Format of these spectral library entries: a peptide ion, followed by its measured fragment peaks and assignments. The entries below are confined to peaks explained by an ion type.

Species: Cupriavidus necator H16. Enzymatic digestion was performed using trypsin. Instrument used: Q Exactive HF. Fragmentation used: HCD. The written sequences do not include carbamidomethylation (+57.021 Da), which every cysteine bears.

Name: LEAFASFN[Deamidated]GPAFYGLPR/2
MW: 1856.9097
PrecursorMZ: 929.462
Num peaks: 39
136.076 3 Y immonium
159.076 3 internal AS
175.119 7 y1+
191.118 9 internal AF-CO
201.087 6 internal EA
215.139 15 a2+
219.113 18 internal AF
243.134 48 b2+
255.145 2 y2-NH3+
272.172 30 y2+
288.134 5 internal FAS-H2O
290.150 9 internal AFA
306.144 4 internal FAS
314.171 56 b3+
330.145 5 internal EAF-H2O
348.155 9 internal EAF
377.182 3 internal AFAS
385.254 4 y3+
419.193 9 internal EAFA
433.245 12 a4+
442.277 20 y4+
461.240 7 b4+
504.282 5 a5+
532.276 4 b5+
601.297 4 b6-H2O+
605.341 20 y5+
619.310 4 b6+
752.409 13 y6+
920.500 31 y8+
977.520 100 y9+
1075.525 4 y10-NH3+
1092.547 78 y10+
1239.616 49 y11+
1308.641 6 y12-H2O+
1326.648 69 y12+
1379.673 5 y13-H2O+
1397.686 44 y13+
1544.754 10 y14+
1615.792 7 y15+
Match probability: 0.99